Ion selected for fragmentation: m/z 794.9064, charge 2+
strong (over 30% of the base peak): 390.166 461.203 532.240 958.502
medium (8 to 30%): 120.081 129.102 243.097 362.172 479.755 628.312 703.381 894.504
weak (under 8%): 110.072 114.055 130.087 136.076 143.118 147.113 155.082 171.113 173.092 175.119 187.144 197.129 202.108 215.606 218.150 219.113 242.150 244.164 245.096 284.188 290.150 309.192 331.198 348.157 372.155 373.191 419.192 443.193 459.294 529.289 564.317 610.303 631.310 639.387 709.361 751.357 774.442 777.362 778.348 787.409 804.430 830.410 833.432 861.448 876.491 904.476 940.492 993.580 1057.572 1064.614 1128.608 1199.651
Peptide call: [Acetyl]-AEFAAVPGTPM[Oxidation]KPSK
Reliability: 0.99
PTMs: acetylation on the N-terminus and oxidation on M11
Formula: C71H113N17O22S
Error: +1.0 ppm
Share of listed intensity explained: 89%
Bond coverage: 12 of 14
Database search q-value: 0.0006
Taxon: Ectocarpus siliculosus
Precursor neutral mass: 1587.798 Da
Marked peaks: 147.113 [y1+], 331.198 [y3+], 459.294 [y4+], 703.381 [y6+], 804.430 [y7+], 861.448 [y8+], 958.502 [y9+], 479.755 [y9++], 1057.572 [y10+], 529.289 [y10++], 1128.608 [y11+], 1199.651 [y12+], 114.055 [b1+], 243.097 [b2+], 390.166 [b3+], 461.203 [b4+], 532.240 [b5+], 631.310 [b6+], 129.102 [y1-H2O+], 130.087 [y1-NH3+], 639.387 [y6-CH4SO+], 787.409 [y7-NH3+], 894.504 [y9-CH4SO+], 940.492 [y9-H2O+], 1064.614 [y11-CH4SO+], 372.155 [b3-H2O+], 443.193 [b4-H2O+], 362.172 [a3+], 143.118 [internal-AV-CO], 155.082 [internal-PG], 171.113 [internal-AV], 197.129 [internal-VP], 219.113 [internal-FA], 242.150 [internal-AAV], 245.096 [internal-PM[Oxidation]], 290.150 [internal-FAA], 348.157 [internal-EFA], 373.191 [internal-PM[Oxidation]K], 419.192 [internal-EFAA], 628.312 [internal-PGTPM[Oxidation]K], 120.081 [imm(F)]

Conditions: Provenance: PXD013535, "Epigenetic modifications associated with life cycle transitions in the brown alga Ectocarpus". Species: Ectocarpus siliculosus. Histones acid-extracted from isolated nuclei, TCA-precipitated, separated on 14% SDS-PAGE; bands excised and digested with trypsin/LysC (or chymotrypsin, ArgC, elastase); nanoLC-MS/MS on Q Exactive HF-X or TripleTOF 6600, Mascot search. Experimental condition: strain: Ec32; material: histones from isolated nuclei; extract: acid-extracted histones, SDS-PAGE gel band, protease digest. Enzyme: trypsin. The instrument in this experiment was Q Exactive HF-X; ions were fragmented by HCD.